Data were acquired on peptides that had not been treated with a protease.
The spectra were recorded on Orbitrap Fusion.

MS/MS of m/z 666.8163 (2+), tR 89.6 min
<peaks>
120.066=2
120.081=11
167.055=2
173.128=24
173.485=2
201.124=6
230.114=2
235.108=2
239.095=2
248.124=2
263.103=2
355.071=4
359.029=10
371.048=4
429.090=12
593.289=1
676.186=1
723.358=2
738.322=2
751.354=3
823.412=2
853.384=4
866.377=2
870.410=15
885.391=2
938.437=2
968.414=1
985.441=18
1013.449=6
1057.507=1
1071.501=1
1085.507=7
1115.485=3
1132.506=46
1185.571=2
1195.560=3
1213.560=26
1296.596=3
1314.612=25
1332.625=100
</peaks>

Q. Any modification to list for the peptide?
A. No, nothing to report.

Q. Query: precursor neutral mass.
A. 1331.618 Da [(m/z − 1.00728) × 2].

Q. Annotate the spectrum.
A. 120.066 is y1, 248.124 is y2, 870.410 is y7, 985.441 is y8, 1132.506 is y9, 201.124 is b2, 823.412 is b7, 938.437 is b8, 1085.507 is b9, 1213.560 is b10, 230.114 is y2-H2O, 853.384 is y7-NH3, 968.414 is y8-NH3, 1115.485 is y9-NH3, 1195.560 is b10-H2O, 173.128 is a2, 1057.507 is a9, 1185.571 is a10, 1332.625 is p, 235.108 is internal FD-CO, 263.103 is internal FD, 120.081 is imm. F

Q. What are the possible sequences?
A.
* SIFDGFRDFQT: high

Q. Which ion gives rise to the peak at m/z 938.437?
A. The peak at m/z 938.437 comes from b8, that is, the first 8 residues (SIFDGFRD), charge 1+.

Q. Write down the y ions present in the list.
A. y1, y2, y7, y8 and y9.

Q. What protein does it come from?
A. UBX domain-containing protein 7 (UBXN7, O94888), residues 106 to 116.